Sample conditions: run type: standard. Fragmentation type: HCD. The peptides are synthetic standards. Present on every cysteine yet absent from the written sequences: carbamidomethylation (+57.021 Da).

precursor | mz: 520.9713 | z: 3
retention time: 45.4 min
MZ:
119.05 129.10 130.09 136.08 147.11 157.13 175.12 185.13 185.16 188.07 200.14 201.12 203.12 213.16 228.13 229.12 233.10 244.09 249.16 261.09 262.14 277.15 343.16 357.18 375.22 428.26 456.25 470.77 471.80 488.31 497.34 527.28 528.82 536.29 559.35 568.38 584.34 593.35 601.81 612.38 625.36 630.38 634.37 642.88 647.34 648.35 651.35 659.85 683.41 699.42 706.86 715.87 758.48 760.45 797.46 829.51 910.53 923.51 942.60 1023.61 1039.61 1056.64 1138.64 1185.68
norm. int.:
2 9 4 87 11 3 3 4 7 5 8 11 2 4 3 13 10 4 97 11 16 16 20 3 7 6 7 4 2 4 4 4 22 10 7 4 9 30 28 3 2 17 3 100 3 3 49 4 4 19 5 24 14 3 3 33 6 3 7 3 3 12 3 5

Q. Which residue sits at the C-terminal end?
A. Lysine (K)

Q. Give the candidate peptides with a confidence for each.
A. YIVENIAKAALLDK (firm)

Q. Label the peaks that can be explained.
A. y1-H2O = 129.10 | y1-NH3 = 130.09 | imm Y = 136.08 | y1 = 147.11 | int(IA-CO) = 157.13 | int(IA) = 185.13 | int(IV-CO) = 185.16 | int(AK) = 200.14 | int(VE-CO) = 201.12 | int(IV) = 213.16 | int(NI) = 228.13 | int(VE) = 229.12 | int(EN) = 244.09 | a2 = 249.16 | y2 = 262.14 | b2 = 277.15 | int(VEN) = 343.16 | int(ENI) = 357.18 | y3 = 375.22 | int(IVEN) = 456.25 | y9^2 = 471.80 | y4 = 488.31 | y10^2 = 528.82 | y5 = 559.35 | y11-H2O^2 = 584.34 | y11^2 = 593.35 | y6-H2O = 612.38 | y6 = 630.38 | y12-NH3^2 = 634.37 | y12^2 = 642.88 | y13^2 = 699.42 | y7 = 758.48 | y8 = 829.51 | y9 = 942.60 | y10-NH3 = 1039.61 | y10 = 1056.64 | y11 = 1185.68

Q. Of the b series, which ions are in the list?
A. b2.

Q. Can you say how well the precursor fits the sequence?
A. The expected m/z is 520.9714, making the error -0.1 ppm.